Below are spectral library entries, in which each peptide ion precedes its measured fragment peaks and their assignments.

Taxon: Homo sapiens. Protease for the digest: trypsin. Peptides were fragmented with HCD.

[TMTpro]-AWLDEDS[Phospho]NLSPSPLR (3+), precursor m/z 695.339
[
- (1217.571 8) b8-H3PO4
- (1103.530 8) b7-H3PO4
- (1067.543 7) y10-H3PO4
- (1034.508 5) b6
- (919.482 19) b5
- (790.439 45) b4
- (779.437 4)
- (769.454 12) y7
- (675.412 33) b3
- (665.830 4)
- (656.370 83) y6
- (647.419 5) a3
- (639.344 3) y6-NH3
- (638.360 4) y6-H2O
- (626.360 4)
- (595.293 4)
- (593.217 3)
- (586.779 5)
- (569.338 100) y5
- (562.329 56) b2
- (552.311 6) y5-NH3
- (551.328 6) y5-H2O
- (534.334 9) a2
- (472.286 11) y4
- (455.260 4) y4-NH3
- (451.318 7)
- (410.130 4)
- (399.164 7)
- (385.255 20) y3
- (376.250 44) b1
- (371.171 35)
- (368.228 14) y3-NH3
- (367.160 3)
- (365.108 6)
- (348.255 8) a1
- (324.213 4)
- (305.213 6) intact tag
- (299.098 7)
- (290.145 6)
- (285.173 6) y5++
- (280.165 5)
- (271.176 4) y2-NH3
- (271.103 4)
- (260.139 4)
- (254.077 3)
- (245.076 10) int DE
- (230.170 5)
- (229.118 5) int LD
- (227.845 16)
- (227.837 8)
- (227.066 5) int DE-H2O
- (217.081 3) int DE-CO
- (212.103 9)
- (211.144 6) int PL
- (185.092 10) int SP
- (184.107 5)
- (183.149 7) int PL-CO
- (175.119 24) y1
- (167.081 8) int SP-H2O
- (167.045 5)
- (159.091 8) W immonium
- (158.092 5) y1-NH3
- (157.097 8) int SP-CO
- (120.080 7)
]
Reliability: 99%

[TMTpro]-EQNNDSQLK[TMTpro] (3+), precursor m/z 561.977
[
- (1120.516 5) b7
- (992.457 7) b6
- (974.447 7) b6-H2O
- (905.424 17) b5
- (888.397 5) b5-NH3
- (790.399 11) b4
- (779.492 9) y4
- (692.460 14) y3
- (676.355 26) b3
- (675.433 14) y3-NH3
- (667.419 3)
- (664.908 3)
- (659.330 4) b3-NH3
- (641.320 4)
- (579.341 3)
- (564.402 67) y2
- (544.304 8) b2-H2O
- (534.319 6) a2
- (532.128 3)
- (529.646 9)
- (502.990 11)
- (502.330 3)
- (496.988 16)
- (496.653 3)
- (496.302 4)
- (488.221 5)
- (487.727 5)
- (486.303 5)
- (479.214 6)
- (470.701 4)
- (462.124 3)
- (453.217 6)
- (451.318 100) y1
- (451.282 9)
- (450.314 6)
- (444.703 7)
- (444.178 3)
- (436.190 3)
- (434.255 52) b1
- (433.272 4)
- (421.097 5)
- (406.260 10) a1
- (395.703 3)
- (395.669 3)
- (388.287 7)
- (387.191 4)
- (337.729 5)
- (327.093 4)
- (323.224 3)
- (323.098 3)
- (310.066 4)
- (305.213 28) intact tag
- (230.170 10)
- (230.077 5) int ND
- (227.843 29)
- (226.082 4)
- (216.097 6) int SQ
- (212.066 4)
- (202.082 4) int ND-CO
- (197.128 6)
- (184.071 3)
- (181.060 3)
- (175.118 8)
- (150.018 5)
]
Reliability: 99%